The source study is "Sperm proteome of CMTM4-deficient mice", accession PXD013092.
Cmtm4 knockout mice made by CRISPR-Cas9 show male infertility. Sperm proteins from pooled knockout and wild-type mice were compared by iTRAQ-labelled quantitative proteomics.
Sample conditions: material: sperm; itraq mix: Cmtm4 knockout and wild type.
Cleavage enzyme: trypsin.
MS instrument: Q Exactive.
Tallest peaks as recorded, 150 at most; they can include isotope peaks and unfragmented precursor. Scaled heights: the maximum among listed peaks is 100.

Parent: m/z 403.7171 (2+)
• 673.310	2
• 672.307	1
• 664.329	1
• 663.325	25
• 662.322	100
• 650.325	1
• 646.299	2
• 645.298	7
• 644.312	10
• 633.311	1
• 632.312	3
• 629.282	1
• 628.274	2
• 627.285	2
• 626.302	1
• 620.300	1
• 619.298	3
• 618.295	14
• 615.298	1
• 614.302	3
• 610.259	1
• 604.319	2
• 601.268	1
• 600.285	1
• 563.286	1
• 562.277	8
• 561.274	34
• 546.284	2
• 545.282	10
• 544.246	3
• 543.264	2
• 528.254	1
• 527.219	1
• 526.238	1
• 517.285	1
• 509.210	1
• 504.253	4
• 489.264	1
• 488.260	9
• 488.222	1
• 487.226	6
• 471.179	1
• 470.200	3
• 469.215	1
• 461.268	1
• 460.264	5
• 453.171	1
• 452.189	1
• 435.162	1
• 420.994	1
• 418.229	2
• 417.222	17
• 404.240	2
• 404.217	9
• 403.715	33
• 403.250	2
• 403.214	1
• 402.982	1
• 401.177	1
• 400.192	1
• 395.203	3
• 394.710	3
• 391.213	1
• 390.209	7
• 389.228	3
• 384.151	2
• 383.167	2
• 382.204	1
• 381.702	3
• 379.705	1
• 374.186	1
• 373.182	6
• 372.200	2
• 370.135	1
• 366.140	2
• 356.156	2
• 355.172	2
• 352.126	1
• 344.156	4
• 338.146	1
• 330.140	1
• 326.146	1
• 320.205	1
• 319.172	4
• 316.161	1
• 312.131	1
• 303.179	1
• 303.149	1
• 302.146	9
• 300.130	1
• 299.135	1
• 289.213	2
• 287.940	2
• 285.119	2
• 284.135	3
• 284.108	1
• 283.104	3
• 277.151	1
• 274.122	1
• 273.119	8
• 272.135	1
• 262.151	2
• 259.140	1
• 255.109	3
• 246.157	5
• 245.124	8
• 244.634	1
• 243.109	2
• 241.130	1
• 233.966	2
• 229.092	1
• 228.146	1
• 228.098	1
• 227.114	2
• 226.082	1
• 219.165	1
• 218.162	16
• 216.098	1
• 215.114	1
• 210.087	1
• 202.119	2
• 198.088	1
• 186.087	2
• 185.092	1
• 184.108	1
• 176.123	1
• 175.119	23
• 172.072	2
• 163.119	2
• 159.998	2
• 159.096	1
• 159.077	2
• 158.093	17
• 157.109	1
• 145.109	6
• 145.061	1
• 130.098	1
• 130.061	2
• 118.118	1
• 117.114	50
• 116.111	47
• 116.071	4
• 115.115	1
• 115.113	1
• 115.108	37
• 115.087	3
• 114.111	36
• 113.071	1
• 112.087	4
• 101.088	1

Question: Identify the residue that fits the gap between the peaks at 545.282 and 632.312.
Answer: With a residue mass of 87.032, serine (S) matches the gap of 87.030.

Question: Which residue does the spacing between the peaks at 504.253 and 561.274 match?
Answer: The interval measures 57.021 and matches glycine (G), residue mass 57.021.

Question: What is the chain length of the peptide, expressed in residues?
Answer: 7 residues in total.

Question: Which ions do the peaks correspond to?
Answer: 112.087 is imm. R-NH3, 114.111 is tag reporter, 115.108 is tag reporter, 115.113 is tag reporter, 115.115 is tag reporter, 116.111 is tag reporter, 117.114 is tag reporter, 118.118 is tag reporter+i, 145.061 is internal-GS, 145.109 is intact tag, 157.109 is y1-H2O, 158.093 is y1-NH3, 159.096 is y1-NH3+i, 172.072 is internal-GN, 175.119 is y1, 176.123 is y1+i, 186.087 is internal-NA, 198.088 is internal-AGS-H2O, 216.098 is internal-AGS, 218.162 is a1, 219.165 is a1+i, 243.109 is internal-GNA, 245.124 is y2-NH3, 246.157 is b1, 262.151 is y2, 272.135 is y6-H2O^2, 300.130 is internal-GNAG, 302.146 is y3-NH3, 303.149 is y3-NH3+i, 303.179 is b2, 319.172 is y3, 330.140 is internal-NAGS, 372.200 is y4-H2O, 373.182 is y4-NH3, 374.186 is y4-NH3+i, 389.228 is a3, 390.209 is y4, 391.213 is y4+i, 394.710 is parent-H2O^2, 395.203 is parent-NH3^2, 400.192 is b3-NH3, 403.715 is parent^2, 404.217 is parent^2+i, 417.222 is b3, 418.229 is b3+i, 460.264 is a4, 461.268 is a4+i, 487.226 is y5-NH3, 488.260 is b4, 489.264 is b4+i, 504.253 is y5, 517.285 is a5, 528.254 is b5-NH3, 543.264 is y6-H2O, 544.246 is y6-NH3, 545.282 is b5, 546.284 is b5+i, 561.274 is y6, 562.277 is y6+i, 604.319 is a6, 614.302 is b6-H2O, 632.312 is b6, 633.311 is b6+i

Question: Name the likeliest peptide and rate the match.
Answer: [iTRAQ4plex]-TGNAGSR (confident)

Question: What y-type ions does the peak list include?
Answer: y1, y2, y3, y4, y5 and y6.